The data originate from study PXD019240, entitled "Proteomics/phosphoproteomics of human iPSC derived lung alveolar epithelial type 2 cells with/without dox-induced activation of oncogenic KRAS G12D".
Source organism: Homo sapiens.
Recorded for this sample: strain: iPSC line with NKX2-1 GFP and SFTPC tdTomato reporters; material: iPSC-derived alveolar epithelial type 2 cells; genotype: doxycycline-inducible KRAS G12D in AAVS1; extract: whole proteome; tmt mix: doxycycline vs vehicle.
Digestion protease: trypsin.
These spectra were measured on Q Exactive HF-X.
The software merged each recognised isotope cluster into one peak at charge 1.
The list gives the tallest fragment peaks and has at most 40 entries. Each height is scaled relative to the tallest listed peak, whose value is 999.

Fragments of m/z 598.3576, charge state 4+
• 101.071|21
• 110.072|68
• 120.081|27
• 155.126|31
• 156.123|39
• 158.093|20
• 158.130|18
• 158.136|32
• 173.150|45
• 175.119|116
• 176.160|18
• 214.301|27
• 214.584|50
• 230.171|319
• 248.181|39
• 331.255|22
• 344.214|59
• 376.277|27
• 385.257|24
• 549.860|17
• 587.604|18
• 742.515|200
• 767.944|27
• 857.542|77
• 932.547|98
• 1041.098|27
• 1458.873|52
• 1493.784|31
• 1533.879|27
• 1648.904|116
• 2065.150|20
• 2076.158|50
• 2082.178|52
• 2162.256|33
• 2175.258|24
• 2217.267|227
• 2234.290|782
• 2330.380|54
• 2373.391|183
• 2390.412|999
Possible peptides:
#1 [+229.1629]-TK[+229.1629]EDEK[+229.1629]DDK[+229.1629]PIR (90%)
Mods: a TMT 6/10/11-plex tag on the N-terminus, a TMT 6/10/11-plex tag on K2, a TMT 6/10/11-plex tag on K6 and a TMT 6/10/11-plex tag on K9; Chemical formula: C93[13C]16H184N22[15N]4O32; Bond coverage: 5 of 11; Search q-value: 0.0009; From protein: 26S proteasome regulatory subunit 7 (PSMC2, P35998); Organism: Homo sapiens; Observed mass: 2389.401 Da; Order taken from the database: T1-D4, E5-D7, P10-I11
Peak identities:
y1-NH3 158.093
y1 175.119
tag ion 230.171
y3 385.257
y4 742.515
y5 857.542
b4 932.547
y8 1458.873
b7 1533.879
b8 1648.904
p 2390.412